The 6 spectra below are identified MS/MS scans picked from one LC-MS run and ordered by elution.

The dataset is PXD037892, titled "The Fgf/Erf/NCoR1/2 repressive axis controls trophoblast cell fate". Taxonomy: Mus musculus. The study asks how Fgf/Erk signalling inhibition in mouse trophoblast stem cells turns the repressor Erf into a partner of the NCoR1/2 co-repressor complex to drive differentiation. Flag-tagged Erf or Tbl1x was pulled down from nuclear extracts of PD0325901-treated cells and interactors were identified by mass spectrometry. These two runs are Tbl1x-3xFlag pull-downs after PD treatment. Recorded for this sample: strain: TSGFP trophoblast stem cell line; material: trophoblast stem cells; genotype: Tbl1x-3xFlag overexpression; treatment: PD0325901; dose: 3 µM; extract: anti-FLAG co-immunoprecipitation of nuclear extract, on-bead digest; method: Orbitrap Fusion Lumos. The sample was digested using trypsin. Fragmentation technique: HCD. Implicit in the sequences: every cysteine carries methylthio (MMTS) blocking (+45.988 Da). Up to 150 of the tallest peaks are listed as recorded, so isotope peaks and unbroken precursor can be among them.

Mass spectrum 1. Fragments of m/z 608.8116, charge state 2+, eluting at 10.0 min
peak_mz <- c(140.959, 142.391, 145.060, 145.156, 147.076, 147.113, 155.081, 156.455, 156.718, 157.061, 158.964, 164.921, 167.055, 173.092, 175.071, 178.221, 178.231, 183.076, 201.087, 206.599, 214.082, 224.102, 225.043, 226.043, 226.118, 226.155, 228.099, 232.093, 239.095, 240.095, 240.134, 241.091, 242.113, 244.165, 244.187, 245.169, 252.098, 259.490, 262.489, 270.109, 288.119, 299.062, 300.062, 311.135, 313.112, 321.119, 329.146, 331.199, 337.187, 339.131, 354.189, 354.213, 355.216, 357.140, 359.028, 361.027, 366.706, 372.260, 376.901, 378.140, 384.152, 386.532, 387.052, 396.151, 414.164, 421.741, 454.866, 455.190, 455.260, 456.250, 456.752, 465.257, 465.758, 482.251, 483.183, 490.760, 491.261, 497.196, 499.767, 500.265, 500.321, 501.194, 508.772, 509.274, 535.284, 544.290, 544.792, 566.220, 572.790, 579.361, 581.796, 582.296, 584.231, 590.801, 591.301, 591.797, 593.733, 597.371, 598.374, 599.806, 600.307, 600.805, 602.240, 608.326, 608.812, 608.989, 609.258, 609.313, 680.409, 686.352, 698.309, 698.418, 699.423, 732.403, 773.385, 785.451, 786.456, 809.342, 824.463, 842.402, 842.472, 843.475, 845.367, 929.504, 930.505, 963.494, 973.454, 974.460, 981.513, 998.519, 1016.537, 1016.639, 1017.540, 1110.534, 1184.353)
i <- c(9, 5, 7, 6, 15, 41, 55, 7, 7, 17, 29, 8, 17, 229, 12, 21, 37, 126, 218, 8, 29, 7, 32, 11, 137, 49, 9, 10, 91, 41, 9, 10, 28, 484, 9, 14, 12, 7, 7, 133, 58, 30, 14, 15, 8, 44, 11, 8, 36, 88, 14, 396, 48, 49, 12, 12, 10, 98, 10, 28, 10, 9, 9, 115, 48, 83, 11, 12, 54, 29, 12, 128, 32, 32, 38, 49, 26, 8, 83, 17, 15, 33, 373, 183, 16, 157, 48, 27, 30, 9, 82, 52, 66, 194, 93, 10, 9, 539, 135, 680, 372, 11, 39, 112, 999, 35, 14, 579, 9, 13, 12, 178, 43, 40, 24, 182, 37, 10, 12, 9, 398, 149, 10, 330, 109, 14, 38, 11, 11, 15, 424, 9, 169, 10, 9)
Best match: EASSGSTPQKPK (firm)
Formula: C50H85N15O20
Matched intensity: 81%
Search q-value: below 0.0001
Taxon: Mus musculus
Peak assignments: 145.060 [int. SG]; 147.076 [int. SS-CO]; 147.113 [y(1)]; 157.061 [int. SS-H2O]; 173.092 [a(2)]; 175.071 [int. SS]; 183.076 [b(2)-H2O]; 201.087 [b(2)]; 214.082 [int. SSG-H2O]; 226.118 [int. PQ]; 226.155 [y(2)-H2O]; 232.093 [int. SSG]; 244.165 [y(2)]; 245.169 [y(2) isotope]; 270.109 [b(3)-H2O]; 288.119 [b(3)]; 354.213 [int. PQK]; 355.216 [int. PQK isotope]; 357.140 [b(4)-H2O]; 372.260 [y(3)]; 414.164 [b(5)-H2O]; 421.741 [y(8)++]; 455.260 [int. TPQK]; 456.250 [y(9)-H2O++]; 456.752 [y(9)-H2O++ isotope]; 465.257 [y(9)++]; 465.758 [y(9)++ isotope]; 499.767 [y(10)-H2O++]; 500.265 [y(10)-H2O++ isotope]; 500.321 [y(4)]; 501.194 [b(6)-H2O]; 508.772 [y(10)++]; 509.274 [y(10)++ isotope]; 535.284 [y(11)-H2O++]; 544.290 [y(11)++]; 544.792 [y(11)++ isotope]; 597.371 [y(5)]; 598.374 [y(5) isotope]; 599.806 [precursor-H2O++]; 600.307 [precursor-H2O++ isotope]; 600.805 [precursor-H2O++ 2nd isotope]; 602.240 [b(7)-H2O]; 608.812 [precursor++]; 609.313 [precursor++ isotope]; 680.409 [y(6)-H2O]; 698.418 [y(6)]; 699.423 [y(6) isotope]; 785.451 [y(7)]; 786.456 [y(7) isotope]; 824.463 [y(8)-H2O]; 842.472 [y(8)]; 843.475 [y(8) isotope]; 845.367 [b(9)]; 929.504 [y(9)]; 930.505 [y(9) isotope]; 973.454 [b(10)]; 974.460 [b(10) isotope]; 998.519 [y(10)-H2O]; 1016.537 [y(10)]; 1017.540 [y(10) isotope]

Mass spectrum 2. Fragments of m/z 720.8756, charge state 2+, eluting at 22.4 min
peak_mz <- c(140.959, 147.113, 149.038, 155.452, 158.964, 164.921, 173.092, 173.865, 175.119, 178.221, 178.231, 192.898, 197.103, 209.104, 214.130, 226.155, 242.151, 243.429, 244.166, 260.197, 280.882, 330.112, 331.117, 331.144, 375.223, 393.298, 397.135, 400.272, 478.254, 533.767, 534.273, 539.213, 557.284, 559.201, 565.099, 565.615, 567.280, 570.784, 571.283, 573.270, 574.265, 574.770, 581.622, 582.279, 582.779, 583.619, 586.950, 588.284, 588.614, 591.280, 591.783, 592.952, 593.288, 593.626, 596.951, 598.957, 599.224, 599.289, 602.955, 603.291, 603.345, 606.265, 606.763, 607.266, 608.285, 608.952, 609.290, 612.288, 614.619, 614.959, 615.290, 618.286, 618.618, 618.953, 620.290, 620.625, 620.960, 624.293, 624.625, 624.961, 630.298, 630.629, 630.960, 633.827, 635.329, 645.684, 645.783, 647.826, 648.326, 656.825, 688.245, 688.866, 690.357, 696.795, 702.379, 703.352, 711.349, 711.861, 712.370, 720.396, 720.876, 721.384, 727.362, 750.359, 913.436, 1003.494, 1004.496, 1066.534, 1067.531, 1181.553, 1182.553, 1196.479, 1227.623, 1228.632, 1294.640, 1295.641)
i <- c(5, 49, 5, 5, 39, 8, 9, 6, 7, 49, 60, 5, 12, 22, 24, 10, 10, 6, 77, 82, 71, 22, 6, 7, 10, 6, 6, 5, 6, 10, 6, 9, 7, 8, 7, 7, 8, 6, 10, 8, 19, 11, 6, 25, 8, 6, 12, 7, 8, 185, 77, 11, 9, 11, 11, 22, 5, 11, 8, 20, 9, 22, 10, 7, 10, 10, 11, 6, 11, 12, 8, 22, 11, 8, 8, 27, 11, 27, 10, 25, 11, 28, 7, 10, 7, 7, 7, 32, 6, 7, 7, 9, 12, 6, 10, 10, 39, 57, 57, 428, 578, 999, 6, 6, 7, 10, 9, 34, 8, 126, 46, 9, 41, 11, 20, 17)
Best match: GRPISHSTTEDLK (good)
Formula: C60H101N19O22
Matched intensity: 58%
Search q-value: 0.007
Taxon: Mus musculus
Peak assignments: 147.113 [y(1)]; 197.103 [b(2)-NH3]; 214.130 [b(2)]; 260.197 [y(2)]; 375.223 [y(3)]; 533.767 [b(10)++]; 534.273 [b(10)++ isotope]; 582.279 [b(11)-H2O++]; 582.779 [b(11)-H2O++ isotope]; 588.284 [y(5)-NH3]; 591.280 [b(11)++]; 591.783 [b(11)++ isotope]; 647.826 [b(12)++]; 648.326 [b(12)++ isotope]; 720.876 [precursor++]; 721.384 [precursor++ isotope]; 1066.534 [b(10)]; 1067.531 [b(10) isotope]; 1181.553 [b(11)]; 1182.553 [b(11) isotope]; 1227.623 [y(11)]; 1228.632 [y(11) isotope]; 1294.640 [b(12)]; 1295.641 [b(12) isotope]

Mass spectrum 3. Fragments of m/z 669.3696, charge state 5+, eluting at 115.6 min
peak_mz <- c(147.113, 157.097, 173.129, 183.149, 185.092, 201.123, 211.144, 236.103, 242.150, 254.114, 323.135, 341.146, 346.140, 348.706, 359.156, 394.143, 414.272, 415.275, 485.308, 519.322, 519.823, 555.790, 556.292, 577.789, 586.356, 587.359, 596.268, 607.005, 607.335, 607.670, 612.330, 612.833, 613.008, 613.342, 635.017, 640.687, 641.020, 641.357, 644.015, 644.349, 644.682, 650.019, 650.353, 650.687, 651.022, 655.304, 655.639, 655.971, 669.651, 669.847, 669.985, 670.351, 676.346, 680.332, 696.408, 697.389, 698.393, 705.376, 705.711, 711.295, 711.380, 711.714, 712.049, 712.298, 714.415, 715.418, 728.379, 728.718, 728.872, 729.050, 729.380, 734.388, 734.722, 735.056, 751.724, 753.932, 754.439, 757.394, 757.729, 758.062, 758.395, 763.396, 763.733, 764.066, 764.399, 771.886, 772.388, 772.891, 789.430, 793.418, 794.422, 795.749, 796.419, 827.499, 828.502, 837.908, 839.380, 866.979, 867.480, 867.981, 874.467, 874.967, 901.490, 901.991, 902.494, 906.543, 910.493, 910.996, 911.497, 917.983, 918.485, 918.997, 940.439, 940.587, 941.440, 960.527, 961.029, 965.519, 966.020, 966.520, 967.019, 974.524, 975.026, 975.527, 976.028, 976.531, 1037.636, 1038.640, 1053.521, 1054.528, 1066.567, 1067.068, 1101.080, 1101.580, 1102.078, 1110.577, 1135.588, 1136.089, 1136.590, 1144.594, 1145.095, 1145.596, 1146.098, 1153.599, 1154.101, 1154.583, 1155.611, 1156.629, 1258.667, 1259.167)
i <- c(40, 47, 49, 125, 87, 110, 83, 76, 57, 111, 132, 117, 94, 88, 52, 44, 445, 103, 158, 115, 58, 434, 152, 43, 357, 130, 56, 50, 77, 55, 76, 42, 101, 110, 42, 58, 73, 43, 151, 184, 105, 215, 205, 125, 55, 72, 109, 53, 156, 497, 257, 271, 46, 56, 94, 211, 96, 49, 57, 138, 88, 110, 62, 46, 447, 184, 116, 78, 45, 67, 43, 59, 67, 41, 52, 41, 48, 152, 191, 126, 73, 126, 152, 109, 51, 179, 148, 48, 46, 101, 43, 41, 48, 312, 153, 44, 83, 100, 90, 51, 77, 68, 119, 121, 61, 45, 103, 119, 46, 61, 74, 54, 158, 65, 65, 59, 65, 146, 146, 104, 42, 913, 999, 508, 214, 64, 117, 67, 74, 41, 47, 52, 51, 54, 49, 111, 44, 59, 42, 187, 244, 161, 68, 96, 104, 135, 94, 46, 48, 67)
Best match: LSAEAAHLPHLRPLPESQPSSSPLLQTAPGIK (firm)
Formula: C149H244N42O45
Matched intensity: 57%
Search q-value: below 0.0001
Taxon: Mus musculus
Peak assignments: 147.113 [y(1)]; 157.097 [int. PS-CO]; 173.129 [a(2)]; 183.149 [int. LP-CO]; 185.092 [int. PS]; 201.123 [b(2)]; 211.144 [int. LP]; 242.150 [int. LQ]; 348.706 [y(7)-H2O++]; 359.156 [int. SAEA]; 414.272 [y(4)]; 415.275 [y(4) isotope]; 485.308 [y(5)]; 519.322 [y(10)++]; 519.823 [y(10)++ isotope]; 586.356 [y(6)]; 587.359 [y(6) isotope]; 607.335 [b(17)+++]; 607.670 [b(17)+++ isotope]; 650.019 [b(18)+++]; 650.353 [b(18)+++ isotope]; 650.687 [b(18)+++ 2nd isotope]; 651.022 [b(18)+++ 3rd isotope]; 680.332 [b(7)]; 696.408 [y(7)-H2O]; 697.389 [b(13)++]; 711.380 [b(20)+++]; 711.714 [b(20)+++ isotope]; 712.049 [b(20)+++ 2nd isotope]; 714.415 [y(7)]; 715.418 [y(7) isotope]; 753.932 [b(14)++]; 754.439 [b(14)++ isotope]; 793.418 [b(8)]; 794.422 [b(8) isotope]; 827.499 [y(8)]; 828.502 [y(8) isotope]; 866.979 [b(16)++]; 867.480 [b(16)++ isotope]; 867.981 [b(16)++ 2nd isotope]; 901.490 [b(17)-H2O++]; 901.991 [b(17)-H2O++ isotope]; 902.494 [b(17)-H2O++ 2nd isotope]; 910.493 [b(17)++]; 910.996 [b(17)++ isotope]; 911.497 [b(17)++ 2nd isotope]; 940.587 [y(9)]; 965.519 [b(18)-H2O++]; 966.020 [b(18)-H2O++ isotope]; 966.520 [b(18)-H2O++ 2nd isotope]; 967.019 [b(18)-H2O++ 3rd isotope]; 974.524 [b(18)++]; 975.026 [b(18)++ isotope]; 975.527 [b(18)++ 2nd isotope]; 976.028 [b(18)++ 3rd isotope]; 1037.636 [y(10)]; 1038.640 [y(10) isotope]; 1066.567 [b(20)++]; 1067.068 [b(20)++ isotope]; 1101.080 [b(21)-H2O++]; 1101.580 [b(21)-H2O++ isotope]; 1102.078 [b(21)-H2O++ 2nd isotope]; 1144.594 [b(22)-H2O++]; 1145.095 [b(22)-H2O++ isotope]; 1145.596 [b(22)-H2O++ 2nd isotope]; 1146.098 [b(22)-H2O++ 3rd isotope]; 1153.599 [b(22)++]; 1154.101 [b(22)++ isotope]; 1258.667 [b(24)++]; 1259.167 [b(24)++ isotope]

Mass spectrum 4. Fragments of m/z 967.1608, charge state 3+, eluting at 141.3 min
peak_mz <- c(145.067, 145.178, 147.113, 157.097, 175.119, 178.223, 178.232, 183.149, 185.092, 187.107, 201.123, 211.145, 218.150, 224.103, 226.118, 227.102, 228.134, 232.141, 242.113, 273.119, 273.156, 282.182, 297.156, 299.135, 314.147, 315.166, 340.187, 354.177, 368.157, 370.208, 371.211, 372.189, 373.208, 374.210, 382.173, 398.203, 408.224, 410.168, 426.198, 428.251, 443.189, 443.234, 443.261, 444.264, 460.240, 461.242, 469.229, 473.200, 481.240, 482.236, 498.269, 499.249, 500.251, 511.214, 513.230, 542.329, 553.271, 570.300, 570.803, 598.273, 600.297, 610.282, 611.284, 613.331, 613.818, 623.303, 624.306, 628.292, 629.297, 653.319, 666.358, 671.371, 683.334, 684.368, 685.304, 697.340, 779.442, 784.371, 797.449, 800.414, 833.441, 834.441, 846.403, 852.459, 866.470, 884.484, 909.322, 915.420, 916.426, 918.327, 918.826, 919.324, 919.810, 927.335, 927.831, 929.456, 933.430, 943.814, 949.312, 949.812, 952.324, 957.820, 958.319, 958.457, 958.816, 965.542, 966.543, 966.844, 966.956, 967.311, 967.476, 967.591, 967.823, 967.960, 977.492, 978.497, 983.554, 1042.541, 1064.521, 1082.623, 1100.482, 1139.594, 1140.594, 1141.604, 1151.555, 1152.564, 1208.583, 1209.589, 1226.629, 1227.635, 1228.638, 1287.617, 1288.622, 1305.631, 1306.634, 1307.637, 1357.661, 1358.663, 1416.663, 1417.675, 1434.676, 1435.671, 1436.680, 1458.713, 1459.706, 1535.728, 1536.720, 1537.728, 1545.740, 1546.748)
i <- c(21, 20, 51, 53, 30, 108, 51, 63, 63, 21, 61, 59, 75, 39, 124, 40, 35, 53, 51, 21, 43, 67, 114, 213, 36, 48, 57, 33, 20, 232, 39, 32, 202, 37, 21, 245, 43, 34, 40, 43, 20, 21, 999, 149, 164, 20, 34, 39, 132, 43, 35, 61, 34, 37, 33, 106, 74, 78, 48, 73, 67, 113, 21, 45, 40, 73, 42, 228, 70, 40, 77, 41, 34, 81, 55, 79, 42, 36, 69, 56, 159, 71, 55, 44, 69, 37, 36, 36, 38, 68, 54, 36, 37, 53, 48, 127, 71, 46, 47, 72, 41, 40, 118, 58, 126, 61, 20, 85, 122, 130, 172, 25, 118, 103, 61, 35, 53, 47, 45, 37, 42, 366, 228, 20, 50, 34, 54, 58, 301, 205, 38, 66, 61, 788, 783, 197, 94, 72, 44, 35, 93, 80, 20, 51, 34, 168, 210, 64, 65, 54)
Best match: LSVQGQAISVVGSQSTMSPLEEEVPQAK (firm)
Formula: C123H207N33O45S
Matched intensity: 37%
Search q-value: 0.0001
Taxon: Mus musculus
Peak assignments: 147.113 [y(1)]; 201.123 [b(2)]; 218.150 [y(2)]; 273.119 [int. GSQ]; 282.182 [b(3)-H2O]; 297.156 [int. PQA]; 314.147 [int. QGQ]; 315.166 [int. SVQ]; 340.187 [int. PLE]; 370.208 [int. GQAI]; 371.211 [int. GQAI isotope]; 372.189 [int. SVQG]; 428.251 [b(4)]; 443.261 [y(4)]; 444.264 [y(4) isotope]; 469.229 [int. PLEE]; 542.329 [y(5)]; 570.300 [y(10)++]; 570.803 [y(10)++ isotope]; 598.273 [int. PLEEE]; 613.331 [b(6)]; 613.818 [y(11)++]; 666.358 [b(7)-H2O]; 671.371 [y(6)]; 684.368 [b(7)]; 697.340 [int. PLEEEV]; 779.442 [b(8)-H2O]; 797.449 [b(8)]; 800.414 [y(7)]; 866.470 [b(9)-H2O]; 884.484 [b(9)]; 929.456 [y(8)]; 965.542 [b(10)-H2O]; 966.543 [b(10)-H2O isotope]; 983.554 [b(10)]; 1042.541 [y(9)]; 1082.623 [b(11)]; 1139.594 [y(10)]; 1140.594 [y(10) isotope]; 1141.604 [y(10) 2nd isotope]; 1209.589 [y(11)-NH3]; 1226.629 [y(11)]; 1227.635 [y(11) isotope]; 1228.638 [y(11) 2nd isotope]; 1357.661 [y(12)]; 1358.663 [y(12) isotope]; 1458.713 [y(13)]; 1459.706 [y(13) isotope]; 1545.740 [y(14)]; 1546.748 [y(14) isotope]

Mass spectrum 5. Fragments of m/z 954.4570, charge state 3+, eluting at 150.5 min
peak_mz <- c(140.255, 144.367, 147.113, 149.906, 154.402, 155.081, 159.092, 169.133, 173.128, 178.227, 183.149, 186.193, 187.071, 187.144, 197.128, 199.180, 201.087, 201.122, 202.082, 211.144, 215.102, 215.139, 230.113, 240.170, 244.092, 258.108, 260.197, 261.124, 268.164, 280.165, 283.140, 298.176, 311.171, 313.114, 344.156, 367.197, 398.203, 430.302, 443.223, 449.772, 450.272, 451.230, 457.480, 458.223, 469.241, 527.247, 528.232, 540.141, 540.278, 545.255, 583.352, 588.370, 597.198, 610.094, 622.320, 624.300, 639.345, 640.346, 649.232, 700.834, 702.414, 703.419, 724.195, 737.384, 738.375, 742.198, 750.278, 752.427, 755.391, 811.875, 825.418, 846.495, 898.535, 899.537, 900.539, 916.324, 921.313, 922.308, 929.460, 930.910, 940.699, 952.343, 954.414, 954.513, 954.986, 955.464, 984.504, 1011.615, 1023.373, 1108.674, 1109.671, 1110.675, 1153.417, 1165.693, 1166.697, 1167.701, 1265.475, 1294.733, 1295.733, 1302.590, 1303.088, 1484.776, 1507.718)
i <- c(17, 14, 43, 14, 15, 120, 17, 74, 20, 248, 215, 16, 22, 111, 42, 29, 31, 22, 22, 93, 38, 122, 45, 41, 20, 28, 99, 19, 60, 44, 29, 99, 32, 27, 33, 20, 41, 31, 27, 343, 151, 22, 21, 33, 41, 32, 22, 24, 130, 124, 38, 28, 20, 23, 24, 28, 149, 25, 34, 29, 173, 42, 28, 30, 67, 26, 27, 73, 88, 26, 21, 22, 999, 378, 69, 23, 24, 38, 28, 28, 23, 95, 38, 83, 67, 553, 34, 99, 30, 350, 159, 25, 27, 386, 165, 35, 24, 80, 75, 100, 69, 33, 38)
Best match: TLENSPISSCDTSDAEGPLPVNSAAVLK (firm)
Formula: C119H197N31O46S2
Matched intensity: 68%
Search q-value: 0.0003
Taxon: Mus musculus
Peak assignments: 147.113 [y(1)]; 155.081 [int. GP]; 173.128 [int. IS-CO]; 183.149 [int. PI-CO]; 187.071 [int. DA]; 187.144 [a(2)]; 197.128 [b(2)-H2O]; 201.087 [int. AE]; 201.122 [int. IS]; 202.082 [int. NS]; 211.144 [int. PI]; 215.139 [b(2)]; 230.113 [int. SAA]; 244.092 [int. EN]; 258.108 [int. AEG]; 260.197 [y(2)]; 268.164 [int. GPL]; 280.165 [int. SPI-H2O]; 298.176 [int. SPI]; 311.171 [int. PVN]; 344.156 [int. NSAA]; 398.203 [int. PVNS]; 430.302 [y(4)]; 449.772 [y(9)++]; 450.272 [y(9)++ isotope]; 458.223 [b(4)]; 469.241 [int. PVNSA]; 527.247 [b(5)-H2O]; 528.232 [b(5)-NH3]; 540.278 [int. PVNSAA]; 545.255 [b(5)]; 583.352 [y(12)++]; 588.370 [y(6)]; 624.300 [b(6)-H2O]; 649.232 [int. PISSCD]; 702.414 [y(7)]; 703.419 [y(7) isotope]; 737.384 [b(7)-H2O]; 755.391 [b(7)]; 898.535 [y(9)]; 899.537 [y(9) isotope]; 900.539 [y(9) 2nd isotope]; 929.460 [b(9)]; 1011.615 [y(10)]; 1108.674 [y(11)]; 1109.671 [y(11) isotope]; 1110.675 [y(11) 2nd isotope]; 1165.693 [y(12)]; 1166.697 [y(12) isotope]; 1167.701 [y(12) 2nd isotope]; 1294.733 [y(13)]; 1295.733 [y(13) isotope]

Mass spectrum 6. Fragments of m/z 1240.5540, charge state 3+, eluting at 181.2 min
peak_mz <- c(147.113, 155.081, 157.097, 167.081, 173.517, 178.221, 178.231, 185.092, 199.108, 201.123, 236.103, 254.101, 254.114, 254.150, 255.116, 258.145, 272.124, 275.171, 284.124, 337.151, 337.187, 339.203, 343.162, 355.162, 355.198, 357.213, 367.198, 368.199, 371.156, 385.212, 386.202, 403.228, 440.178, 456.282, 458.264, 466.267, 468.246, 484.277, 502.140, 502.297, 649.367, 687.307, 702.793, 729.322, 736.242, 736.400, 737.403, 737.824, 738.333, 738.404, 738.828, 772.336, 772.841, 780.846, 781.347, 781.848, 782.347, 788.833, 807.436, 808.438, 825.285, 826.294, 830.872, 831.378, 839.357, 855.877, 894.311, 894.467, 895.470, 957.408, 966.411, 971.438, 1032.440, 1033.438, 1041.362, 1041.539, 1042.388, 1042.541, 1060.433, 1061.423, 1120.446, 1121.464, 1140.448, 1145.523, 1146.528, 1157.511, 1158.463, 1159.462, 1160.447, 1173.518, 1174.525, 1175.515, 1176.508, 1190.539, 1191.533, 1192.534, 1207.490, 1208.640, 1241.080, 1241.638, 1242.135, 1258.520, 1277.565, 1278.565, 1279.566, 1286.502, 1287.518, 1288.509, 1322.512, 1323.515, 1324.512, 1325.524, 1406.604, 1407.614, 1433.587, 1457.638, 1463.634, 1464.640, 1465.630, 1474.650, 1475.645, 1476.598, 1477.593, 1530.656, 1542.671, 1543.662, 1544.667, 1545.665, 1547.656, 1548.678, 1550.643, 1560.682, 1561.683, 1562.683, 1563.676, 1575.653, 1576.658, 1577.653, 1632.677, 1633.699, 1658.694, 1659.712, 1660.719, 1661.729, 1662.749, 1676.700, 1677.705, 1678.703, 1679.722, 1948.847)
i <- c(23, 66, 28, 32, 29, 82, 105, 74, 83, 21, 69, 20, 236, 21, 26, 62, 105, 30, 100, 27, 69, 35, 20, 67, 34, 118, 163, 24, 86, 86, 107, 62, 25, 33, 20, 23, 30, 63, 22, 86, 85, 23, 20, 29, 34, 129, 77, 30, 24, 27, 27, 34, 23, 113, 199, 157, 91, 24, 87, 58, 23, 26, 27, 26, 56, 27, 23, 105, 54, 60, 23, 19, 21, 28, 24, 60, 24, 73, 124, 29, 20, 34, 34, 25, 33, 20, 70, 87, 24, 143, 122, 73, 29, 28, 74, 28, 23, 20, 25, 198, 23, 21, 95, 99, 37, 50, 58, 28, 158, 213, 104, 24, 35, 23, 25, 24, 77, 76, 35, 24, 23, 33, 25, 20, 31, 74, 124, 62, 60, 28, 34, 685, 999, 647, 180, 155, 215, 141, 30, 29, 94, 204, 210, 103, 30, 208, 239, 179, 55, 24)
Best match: DSPTGSSGSFHLCPGVTPSSIVPGESCFSASFVQQK (firm)
Formula: C159H243N41O54S4
Matched intensity: 66%
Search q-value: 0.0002
Taxon: Mus musculus
Peak assignments: 147.113 [y(1)]; 254.150 [int. PGV]; 258.145 [y(2)-NH3]; 272.124 [a(3)]; 275.171 [y(2)]; 284.124 [int. PGE]; 343.162 [int. SPTG]; 355.198 [int. PGVT]; 371.156 [int. PGES]; 386.202 [y(3)-NH3]; 403.228 [y(3)]; 440.178 [b(5)-H2O]; 484.277 [int. PSSIV]; 502.297 [y(4)]; 649.367 [y(5)]; 736.400 [y(6)]; 737.403 [y(6) isotope]; 738.404 [y(6) 2nd isotope]; 772.336 [y(14)-NH3++]; 772.841 [y(14)-NH3++ isotope]; 780.846 [y(14)++]; 781.347 [y(14)++ isotope]; 781.848 [y(14)++ 2nd isotope]; 782.347 [y(14)++ 3rd isotope]; 807.436 [y(7)]; 808.438 [y(7) isotope]; 894.467 [y(8)]; 895.470 [y(8) isotope]; 1032.440 [a(11)]; 1041.539 [y(9)]; 1042.541 [y(9) isotope]; 1060.433 [b(11)]; 1145.523 [a(12)]; 1146.528 [a(12) isotope]; 1173.518 [b(12)]; 1174.525 [b(12) isotope]; 1190.539 [y(10)]; 1277.565 [y(11)]; 1278.565 [y(11) isotope]; 1279.566 [y(11) 2nd isotope]; 1322.512 [b(13)]; 1323.515 [b(13) isotope]; 1324.512 [b(13) 2nd isotope]; 1325.524 [b(13) 3rd isotope]; 1406.604 [y(12)]; 1407.614 [y(12) isotope]; 1463.634 [y(13)]; 1464.640 [y(13) isotope]; 1476.598 [b(15)]; 1477.593 [b(15) isotope]; 1542.671 [y(14)-H2O]; 1543.662 [y(14)-NH3]; 1544.667 [y(14)-NH3 isotope]; 1545.665 [y(14)-NH3 2nd isotope]; 1547.656 [a(16)]; 1560.682 [y(14)]; 1561.683 [y(14) isotope]; 1562.683 [y(14) 2nd isotope]; 1563.676 [y(14) 3rd isotope]; 1575.653 [b(16)]; 1576.658 [b(16) isotope]; 1577.653 [b(16) 2nd isotope]; 1658.694 [b(17)-H2O]; 1676.700 [b(17)]; 1677.705 [b(17) isotope]; 1678.703 [b(17) 2nd isotope]